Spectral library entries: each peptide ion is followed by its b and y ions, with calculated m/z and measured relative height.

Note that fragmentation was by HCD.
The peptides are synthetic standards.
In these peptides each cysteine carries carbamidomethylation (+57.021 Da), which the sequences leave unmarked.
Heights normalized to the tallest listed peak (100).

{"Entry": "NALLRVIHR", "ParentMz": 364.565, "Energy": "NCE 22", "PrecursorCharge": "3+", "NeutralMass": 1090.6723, "peaks": [[175.119, 17.08, "y(1)"], [186.087, 10.30, "b(2)"], [284.682, 0.84, "b(5)^2+"], [299.171, 3.66, "b(3)"], [312.178, 6.83, "y(2)"], [340.719, 7.77, "y(5)^2+"], [397.261, 63.04, "y(6)^2+"], [425.262, 3.50, "y(3)"], [453.803, 100.00, "y(7)^2+"], [489.322, 35.55, "y(8)^2+"], [524.330, 3.30, "y(4)"]]}

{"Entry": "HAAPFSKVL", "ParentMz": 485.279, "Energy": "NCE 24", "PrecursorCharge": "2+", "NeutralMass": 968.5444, "peaks": [[132.102, 3.19, "y(1)"], [209.103, 26.78, "b(2)"], [231.170, 18.81, "y(2)"], [280.140, 16.02, "b(3)"], [359.265, 3.09, "y(3)"], [370.198, 16.14, "b(7)^2+"], [419.732, 100.00, "b(8)^2+"], [446.297, 2.21, "y(4)"], [524.262, 12.50, "b(5)"], [611.294, 26.22, "b(6)"], [690.419, 16.17, "y(6)"], [739.389, 33.01, "b(7)"], [761.456, 20.51, "y(7)"], [832.493, 8.92, "y(8)"], [838.457, 1.06, "b(8)"]]}

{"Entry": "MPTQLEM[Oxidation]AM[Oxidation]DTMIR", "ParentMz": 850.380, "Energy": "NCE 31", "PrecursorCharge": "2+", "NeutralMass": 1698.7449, "peaks": [[175.119, 100.00, "y(1)"], [229.101, 20.57, "b(2)"], [288.203, 19.63, "y(2)"], [330.148, 55.03, "b(3)"], [419.243, 24.26, "y(3)"], [458.207, 38.23, "b(4)"], [520.291, 72.31, "y(4)"], [571.291, 21.75, "b(5)"], [700.333, 19.92, "b(6)"], [784.859, 20.34, "y(13)^2+"], [853.391, 29.96, "y(7)"], [1000.426, 33.64, "y(8)"], [1129.469, 82.37, "y(9)"], [1242.553, 73.44, "y(10)"]]}

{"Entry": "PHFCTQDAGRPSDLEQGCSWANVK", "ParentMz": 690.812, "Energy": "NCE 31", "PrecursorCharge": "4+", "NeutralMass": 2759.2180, "peaks": [[147.113, 30.62, "y(1)"], [235.119, 51.17, "b(2)"], [246.181, 7.60, "y(2)"], [360.224, 22.92, "y(3)"], [382.187, 7.14, "b(3)"], [431.261, 41.11, "y(4)"], [432.705, 10.54, "y(7)^2+"], [443.679, 8.45, "b(7)^2+"], [542.218, 7.95, "b(4)"], [571.255, 28.96, "b(15)^3+"], [617.341, 29.52, "y(5)"], [632.948, 8.49, "b(17)^3+"], [677.802, 9.63, "b(12)^2+"], [704.373, 55.22, "y(6)"], [735.315, 100.00, "b(13)^2+"], [791.857, 92.04, "b(14)^2+"], [856.378, 99.37, "b(15)^2+"], [864.403, 38.16, "y(7)"], [886.351, 11.48, "b(7)"], [888.396, 32.35, "y(23)^3+"], [920.408, 22.64, "b(16)^2+"], [921.425, 78.32, "y(8)"], [948.918, 15.94, "b(17)^2+"], [1049.483, 10.54, "y(9)"]]}

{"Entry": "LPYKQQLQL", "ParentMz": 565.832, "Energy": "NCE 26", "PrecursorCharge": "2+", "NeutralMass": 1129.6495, "peaks": [[132.102, 4.93, "y(1)"], [211.144, 9.55, "b(2)"], [260.160, 13.87, "y(2)"], [373.245, 2.67, "y(3)"], [374.207, 4.42, "b(3)"], [379.713, 5.18, "b(6)^2+"], [436.255, 8.84, "b(7)^2+"], [500.285, 26.51, "b(8)^2+"], [502.302, 2.85, "b(4)"], [509.290, 100.00, "y(8)^2+"], [629.362, 1.82, "y(5)"], [630.361, 4.28, "b(5)"], [757.457, 7.28, "y(6)"], [758.420, 15.25, "b(6)"], [871.504, 29.17, "b(7)"], [920.520, 19.95, "y(7)"], [999.562, 4.98, "b(8)"], [1017.573, 12.57, "y(8)"]]}

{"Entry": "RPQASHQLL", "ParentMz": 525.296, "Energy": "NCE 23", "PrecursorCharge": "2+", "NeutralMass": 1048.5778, "peaks": [[132.102, 1.13, "y(1)"], [245.186, 4.90, "y(2)"], [254.161, 1.63, "b(2)"], [339.178, 1.24, "b(6)^2+"], [373.245, 4.72, "y(3)"], [403.207, 96.24, "b(7)^2+"], [453.257, 0.68, "b(4)"], [459.749, 100.00, "b(8)^2+"], [510.303, 1.57, "y(4)"], [540.289, 2.30, "b(5)"], [677.348, 20.62, "b(6)"], [796.431, 0.79, "y(7)"], [805.406, 8.01, "b(7)"]]}

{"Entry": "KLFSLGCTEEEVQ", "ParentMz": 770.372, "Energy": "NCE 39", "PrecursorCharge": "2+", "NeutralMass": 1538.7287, "peaks": [[147.076, 100.00, "y(1)"], [242.186, 4.57, "b(2)"], [246.145, 24.83, "y(2)"], [389.255, 7.28, "b(3)"], [476.287, 3.91, "b(4)"], [589.371, 10.25, "b(5)"], [646.392, 4.03, "b(6)"], [806.423, 5.97, "b(7)"], [907.471, 3.48, "b(8)"], [1036.513, 5.48, "b(9)"], [1165.556, 5.53, "b(10)"], [1294.598, 3.35, "b(11)"]]}

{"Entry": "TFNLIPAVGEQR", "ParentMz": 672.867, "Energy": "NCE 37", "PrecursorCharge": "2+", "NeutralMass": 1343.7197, "peaks": [[175.119, 5.11, "y(1)"], [249.123, 16.82, "b(2)"], [303.178, 9.92, "y(2)"], [330.177, 1.38, "y(6)^2+"], [363.166, 33.91, "b(3)"], [378.704, 0.97, "y(7)^2+"], [432.220, 0.96, "y(3)"], [476.250, 9.92, "b(4)"], [489.242, 3.51, "y(4)"], [588.310, 2.17, "y(5)"], [589.334, 0.95, "b(5)"], [659.347, 2.11, "y(6)"], [756.400, 100.00, "y(7)"], [869.484, 11.49, "y(8)"], [982.568, 3.78, "y(9)"], [1096.611, 5.45, "y(10)"]]}

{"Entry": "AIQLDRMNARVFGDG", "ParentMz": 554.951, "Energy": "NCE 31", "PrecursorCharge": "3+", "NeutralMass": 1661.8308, "peaks": [[185.128, 10.41, "b(2)"], [191.066, 2.05, "y(2)"], [313.187, 4.40, "b(3)"], [561.777, 4.97, "y(10)^2+"], [619.291, 7.26, "y(11)^2+"], [675.833, 31.10, "y(12)^2+"], [736.893, 1.57, "b(13)^2+"], [739.862, 100.00, "y(13)^2+"], [794.407, 2.27, "b(14)^2+"], [796.404, 3.36, "y(14)^2+"]]}